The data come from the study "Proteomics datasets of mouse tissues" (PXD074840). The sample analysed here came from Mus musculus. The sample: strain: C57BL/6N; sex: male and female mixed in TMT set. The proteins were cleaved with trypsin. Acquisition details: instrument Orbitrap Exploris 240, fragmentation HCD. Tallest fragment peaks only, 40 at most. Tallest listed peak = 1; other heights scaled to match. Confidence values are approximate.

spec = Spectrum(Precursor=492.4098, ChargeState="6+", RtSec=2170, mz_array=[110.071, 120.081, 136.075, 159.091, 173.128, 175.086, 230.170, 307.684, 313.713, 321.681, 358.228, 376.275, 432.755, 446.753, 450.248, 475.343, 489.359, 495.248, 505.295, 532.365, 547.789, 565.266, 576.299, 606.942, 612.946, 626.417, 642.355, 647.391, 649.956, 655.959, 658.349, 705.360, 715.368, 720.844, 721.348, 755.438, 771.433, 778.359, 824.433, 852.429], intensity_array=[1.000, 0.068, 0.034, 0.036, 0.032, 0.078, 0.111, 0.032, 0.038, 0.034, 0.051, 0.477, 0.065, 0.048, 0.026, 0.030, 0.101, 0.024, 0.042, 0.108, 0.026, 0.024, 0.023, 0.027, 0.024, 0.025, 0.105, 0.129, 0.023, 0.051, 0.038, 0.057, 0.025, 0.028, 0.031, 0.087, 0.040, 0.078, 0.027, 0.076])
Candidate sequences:
1. (tmt)-QFHLHW(ox)GSSDDHGSEHTVDGVK(tmt) 0.80
2. (tmt)-QFHLH(ox)WGSSDDHGSEHTVDGVK(tmt) 0.10
The site of the modification is ambiguous.
Protein: Carbonic anhydrase 3 (Ca3, P16015); Organism: Mus musculus; Observed mass: 2948.415 Da
Peaks accounted for under the best match: 110.071 (H immonium) | 120.081 (F immonium) | 159.091 (W immonium) | 230.170 (whole tag) | 321.681 (b3 2+) | 358.228 (b1) | 376.275 (y1) | 446.753 (b5 2+) | 475.343 (y2) | 505.295 (b2) | 532.365 (y3) | 547.789 (b6 2+) | 576.299 (b7 2+) | 612.946 (b14 3+) | 642.355 (b3) | 647.391 (y4) | 655.959 (b15 3+) | 720.844 (b10 2+) | 721.348 (b10 2+ 13C) | 755.438 (b4) | 778.359 (b11 2+)